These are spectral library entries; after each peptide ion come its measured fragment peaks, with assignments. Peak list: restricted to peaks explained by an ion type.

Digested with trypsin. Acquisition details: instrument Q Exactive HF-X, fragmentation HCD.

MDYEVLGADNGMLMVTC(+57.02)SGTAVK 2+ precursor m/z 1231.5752
136.08	30	Imm-Y
247.08	21	b2
293.12	42	int(YE)
317.22	12	y3
392.19	33	int(YEV)
408.15	36	int(DYE)
410.14	33	b3
475.29	17	y5
507.22	48	int(DYEV)
511.19	14	a4
539.19	92	b4
562.33	25	y6
610.26	24	a5
638.26	63	b5
722.36	32	y7
751.34	22	b6
808.36	12	b7
823.41	100	y8
879.40	11	b8
922.48	51	y9
1053.52	55	y10
1166.61	39	y11
1297.65	13	y12
1354.68	24	y13
1468.72	26	y14
1583.74	39	y15
1654.78	20	y16
1711.80	85	y17
1824.90	30	y18
Confidence in the match: 0.99